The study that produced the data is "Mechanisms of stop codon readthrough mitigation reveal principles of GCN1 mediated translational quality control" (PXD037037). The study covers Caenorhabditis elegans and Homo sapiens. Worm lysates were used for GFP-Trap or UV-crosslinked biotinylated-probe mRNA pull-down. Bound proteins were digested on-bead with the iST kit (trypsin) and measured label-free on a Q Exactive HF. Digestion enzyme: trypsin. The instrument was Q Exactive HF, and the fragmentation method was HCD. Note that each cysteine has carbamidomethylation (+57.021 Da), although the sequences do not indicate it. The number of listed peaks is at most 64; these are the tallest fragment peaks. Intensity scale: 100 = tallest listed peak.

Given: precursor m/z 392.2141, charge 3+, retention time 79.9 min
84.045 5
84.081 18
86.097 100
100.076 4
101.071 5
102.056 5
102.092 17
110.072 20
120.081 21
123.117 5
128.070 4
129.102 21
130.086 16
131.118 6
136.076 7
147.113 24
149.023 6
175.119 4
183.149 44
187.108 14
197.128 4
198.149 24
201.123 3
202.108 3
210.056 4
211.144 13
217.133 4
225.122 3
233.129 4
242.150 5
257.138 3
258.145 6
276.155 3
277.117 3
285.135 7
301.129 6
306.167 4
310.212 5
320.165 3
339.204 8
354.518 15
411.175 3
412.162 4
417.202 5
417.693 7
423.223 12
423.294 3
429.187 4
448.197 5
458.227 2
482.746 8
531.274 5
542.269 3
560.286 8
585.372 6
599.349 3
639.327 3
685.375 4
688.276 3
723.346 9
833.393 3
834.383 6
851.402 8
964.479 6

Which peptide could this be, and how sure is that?
LPLQYHFEK
Estimated probability: 99%

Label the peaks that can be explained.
{"86.097": "imm. L/I", "183.149": "a2", "147.113": "y1", "129.102": "y1-H2O", "120.081": "imm. F", "110.072": "imm. H", "84.081": "imm. K-NH3", "130.086": "y1-NH3", "354.518": "y8³⁺", "211.144": "b2", "423.223": "y3", "723.346": "y5", "482.746": "y7²⁺", "560.286": "y4", "851.402": "y6", "339.204": "internal PLQ", "136.076": "imm. Y", "285.135": "internal HF", "417.693": "y6-NH3²⁺", "964.479": "y7", "834.383": "y6-NH3", "258.145": "y2-H2O", "301.129": "internal YH", "101.071": "imm. Q", "102.056": "imm. E", "84.045": "imm. E-H2O", "417.202": "y6-H2O²⁺", "531.274": "y8²⁺", "242.150": "internal LQ", "448.197": "internal YHF", "429.187": "internal QYH", "276.155": "y2", "277.117": "internal FE", "257.138": "internal HF-CO", "542.269": "y4-H2O", "833.393": "y6-H2O", "639.327": "internal PLQYH"}